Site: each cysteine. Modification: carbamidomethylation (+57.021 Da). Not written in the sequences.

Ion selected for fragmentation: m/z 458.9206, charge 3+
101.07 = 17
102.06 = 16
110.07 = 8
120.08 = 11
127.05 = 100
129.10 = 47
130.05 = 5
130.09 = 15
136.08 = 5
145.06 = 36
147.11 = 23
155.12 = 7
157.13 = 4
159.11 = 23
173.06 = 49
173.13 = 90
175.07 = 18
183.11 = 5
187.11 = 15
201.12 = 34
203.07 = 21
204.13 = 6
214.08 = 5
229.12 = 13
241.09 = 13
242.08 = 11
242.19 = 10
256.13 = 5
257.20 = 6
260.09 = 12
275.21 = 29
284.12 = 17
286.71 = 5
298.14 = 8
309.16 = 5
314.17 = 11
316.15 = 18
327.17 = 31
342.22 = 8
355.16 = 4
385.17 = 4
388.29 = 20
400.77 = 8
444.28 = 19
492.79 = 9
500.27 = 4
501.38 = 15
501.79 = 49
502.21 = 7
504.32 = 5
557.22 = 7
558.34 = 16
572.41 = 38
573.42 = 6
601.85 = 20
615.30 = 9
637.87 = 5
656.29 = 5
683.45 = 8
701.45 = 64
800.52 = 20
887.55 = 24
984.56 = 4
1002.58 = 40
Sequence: GDSLDSVEALIKK (tentative) / GDSLDSVEALLKK (tentative)
Neutral mass: 1373.740 Da
Peak labels (best match):
147.11 → y1+
275.21 → y2+
388.29 → y3+
501.38 → y4+
572.41 → y5+
286.71 → y5++
701.45 → y6+
800.52 → y7+
400.77 → y7++
887.55 → y8+
444.28 → y8++
1002.58 → y9+
501.79 → y9++
558.34 → y10++
601.85 → y11++
173.06 → b2+
260.09 → b3+
129.10 → y1-H2O+
130.09 → y1-NH3+
257.20 → y2-H2O+
683.45 → y6-H2O+
342.22 → y6-H2O++
492.79 → y9-H2O++
242.08 → b3-H2O+
355.16 → b4-H2O+
557.22 → b6-H2O+
656.29 → b7-H2O+
145.06 → a2+
159.11 → int SV-CO
173.13 → int SL-CO
175.07 → int DS-CO
183.11 → int SL-H2O
187.11 → int SV
201.12 → int SL
203.07 → int DS
229.12 → int LD
242.19 → int IK
298.14 → int DSL-H2O
314.17 → int EAL
316.15 → int DSL
102.06 → E immonium

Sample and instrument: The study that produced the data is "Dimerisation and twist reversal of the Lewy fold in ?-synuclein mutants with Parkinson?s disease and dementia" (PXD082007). Taxonomy: Homo sapiens. Proteins were cut into peptides with trypsin. Fragmentation by HCD.